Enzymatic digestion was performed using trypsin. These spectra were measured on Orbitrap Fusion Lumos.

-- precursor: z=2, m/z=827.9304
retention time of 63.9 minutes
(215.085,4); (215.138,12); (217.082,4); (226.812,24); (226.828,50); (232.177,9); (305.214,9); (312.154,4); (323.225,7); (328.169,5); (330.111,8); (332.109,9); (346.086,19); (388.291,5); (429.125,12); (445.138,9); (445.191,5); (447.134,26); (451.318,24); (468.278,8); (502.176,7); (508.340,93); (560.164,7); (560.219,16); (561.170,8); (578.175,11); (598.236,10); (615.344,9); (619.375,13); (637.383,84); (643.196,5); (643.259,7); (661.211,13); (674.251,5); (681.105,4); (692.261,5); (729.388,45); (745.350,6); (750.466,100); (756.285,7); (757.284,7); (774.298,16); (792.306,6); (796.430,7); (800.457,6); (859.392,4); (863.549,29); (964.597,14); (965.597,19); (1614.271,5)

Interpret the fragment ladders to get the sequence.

The precursor ion at m/z 827.9304 carries charge 2+, so its neutral mass is 1653.846 Da.

Beginning at water plus a proton (19.018), read the y ions from the C-terminus:
y1 451.318: +432.300 = K(+304.21)
y2 508.340: +57.022 = G
y3 637.383: +129.043 = E
y4 750.466: +113.083 = L/I
y5 863.549: +113.083 = L/I
y6 964.597: +101.048 = T
From the last y ion to the intact peptide (MH+): 690.26 = unidentified residues

b series read N-terminus first; origin at a proton (1.007):
b2 215.138: +214.131 = a gap that may be L/I + T (this step gives no order)
b4 445.191: +230.053 = possibly D + D
b5 560.219: +115.028 = D
b7 792.306: +232.087 = a gap that may be M + T (this step gives no order)

The complement of y 964.597 lies 131.04 from b 560.219: M

These singly charged ions give only part of the sequence: [214.131][230.053]DMTLLEGK[TMTpro]. L is written for L/I.

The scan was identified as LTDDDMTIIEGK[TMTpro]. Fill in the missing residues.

LT accounts for the 214.131 gap (calc. 214.132).
DD accounts for the 230.053 gap (calc. 230.054).
Total: 1653.846 Da calculated, 1653.846 Da from the precursor.

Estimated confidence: 99%
Identified fragments: y1+ 451.32; y2+ 508.34; y3+ 637.38; y4+ 750.47; y5+ 863.55; y6+ 964.60; b2+ 215.14; b4+ 445.19; b5+ 560.22; b7+ 792.31; y3-H2O+ 619.38; b3-H2O+ 312.15; b7-H2O+ 774.30; TD internal 217.08; TDD internal 332.11; DDD internal 346.09; TDDD internal 447.13; cleaved tag 305.21